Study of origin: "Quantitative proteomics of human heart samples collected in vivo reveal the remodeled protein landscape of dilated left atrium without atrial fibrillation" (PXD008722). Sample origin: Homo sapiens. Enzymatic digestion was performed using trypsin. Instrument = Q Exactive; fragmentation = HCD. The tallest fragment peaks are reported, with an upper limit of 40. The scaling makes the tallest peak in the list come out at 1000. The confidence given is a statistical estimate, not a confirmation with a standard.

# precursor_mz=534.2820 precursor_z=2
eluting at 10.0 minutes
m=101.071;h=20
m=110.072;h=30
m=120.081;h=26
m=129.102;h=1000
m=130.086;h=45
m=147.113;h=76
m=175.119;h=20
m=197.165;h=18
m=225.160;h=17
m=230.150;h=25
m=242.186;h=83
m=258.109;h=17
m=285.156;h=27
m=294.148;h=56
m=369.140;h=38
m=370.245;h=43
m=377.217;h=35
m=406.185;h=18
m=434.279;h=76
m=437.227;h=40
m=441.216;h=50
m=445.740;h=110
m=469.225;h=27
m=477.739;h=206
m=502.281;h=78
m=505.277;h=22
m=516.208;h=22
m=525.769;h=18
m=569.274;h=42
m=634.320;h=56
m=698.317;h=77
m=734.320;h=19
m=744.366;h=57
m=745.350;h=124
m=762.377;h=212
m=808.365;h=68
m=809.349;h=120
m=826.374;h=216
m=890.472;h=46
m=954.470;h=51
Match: IKQEQFM(+15.99)K
How sure: 99%
Modifications: oxidation on M7
Chemical formula: C47H78N12O14S
Theoretical neutral mass: 1066.5481 Da
Precursor error: +1.2 ppm
Cleavages seen: 7 of 7
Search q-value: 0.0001
Measured neutral mass: 1066.549 Da
Residues the ladder does not order: none
Fragment ions:
m=101.071;h=20 (imm(Q))
m=110.072;h=30 (unassigned)
m=120.081;h=26 (imm(F))
m=129.102;h=1000 (y1-H2O)
m=130.086;h=45 (y1-NH3)
m=147.113;h=76 (y1)
m=175.119;h=20 (unassigned)
m=197.165;h=18 (unassigned)
m=225.160;h=17 (b2-NH3)
m=230.150;h=25 (y2-CH4SO)
m=242.186;h=83 (b2)
m=258.109;h=17 (unassigned)
m=285.156;h=27 (unassigned)
m=294.148;h=56 (y2)
m=369.140;h=38 (unassigned)
m=370.245;h=43 (b3)
m=377.217;h=35 (y3-CH4SO)
m=406.185;h=18 (unassigned)
m=434.279;h=76 (unassigned)
m=437.227;h=40 (unassigned)
m=441.216;h=50 (y3)
m=445.740;h=110 (y7-CH4SO(2+))
m=469.225;h=27 (y7-NH3(2+))
m=477.739;h=206 (y7(2+))
m=502.281;h=78 (p-CH4SO(2+))
m=505.277;h=22 (y4-CH4SO)
m=516.208;h=22 (unassigned)
m=525.769;h=18 (p-NH3(2+))
m=569.274;h=42 (y4)
m=634.320;h=56 (y5-CH4SO)
m=698.317;h=77 (y5)
m=734.320;h=19 (unassigned)
m=744.366;h=57 (unassigned)
m=745.350;h=124 (unassigned)
m=762.377;h=212 (y6-CH4SO)
m=808.365;h=68 (y6-H2O)
m=809.349;h=120 (y6-NH3)
m=826.374;h=216 (y6)
m=890.472;h=46 (y7-CH4SO)
m=954.470;h=51 (y7)